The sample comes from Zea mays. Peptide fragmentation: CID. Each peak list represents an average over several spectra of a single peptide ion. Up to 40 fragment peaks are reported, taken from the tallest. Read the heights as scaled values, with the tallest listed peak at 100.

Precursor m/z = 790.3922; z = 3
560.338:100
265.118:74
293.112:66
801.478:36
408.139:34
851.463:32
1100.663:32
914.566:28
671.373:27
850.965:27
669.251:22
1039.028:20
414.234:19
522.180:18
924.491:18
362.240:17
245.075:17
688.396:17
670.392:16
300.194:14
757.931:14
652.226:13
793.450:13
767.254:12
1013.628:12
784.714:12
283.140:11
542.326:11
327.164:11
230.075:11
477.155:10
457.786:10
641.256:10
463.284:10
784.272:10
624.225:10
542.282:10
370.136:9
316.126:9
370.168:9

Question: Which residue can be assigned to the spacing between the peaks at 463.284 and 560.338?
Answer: The observed gap, 97.054, agrees with the residue mass of proline (P), 97.053.

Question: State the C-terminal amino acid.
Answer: K = lysine.

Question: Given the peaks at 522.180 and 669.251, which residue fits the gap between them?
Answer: The observed gap, 147.071, agrees with the residue mass of phenylalanine (F), 147.068.

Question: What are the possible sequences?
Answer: YEDNFDANSNVSVIIQPTSKK
Confidence: 99%

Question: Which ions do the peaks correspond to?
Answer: {"560.338": "y5", "265.118": "a2", "293.112": "b2", "801.478": "y7", "408.139": "b3", "851.463": "y16^2 M+1", "1100.663": "y10", "914.566": "y8", "671.373": "y6-NH3", "850.965": "y16^2", "669.251": "b5", "1039.028": "y19^2", "414.234": "internal-PTSK", "522.180": "b4", "924.491": "y17^2", "362.240": "y3", "245.075": "internal-ED", "688.396": "y6", "670.392": "y6-H2O", "300.194": "internal-SVI", "757.931": "y14^2", "652.226": "b5-NH3", "793.450": "y15^2", "767.254": "b6-NH3", "1013.628": "y9", "784.714": "precursor-NH3^3", "542.326": "y5-H2O", "327.164": "internal-QPT", "230.075": "internal-DN", "457.786": "y8^2", "641.256": "a5", "463.284": "y4", "784.272": "b6", "316.126": "internal-NSN"}

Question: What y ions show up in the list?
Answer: y3, y4, y5, y6, y7, y8, y9, y10, y14, y15, y16, y17 and y19.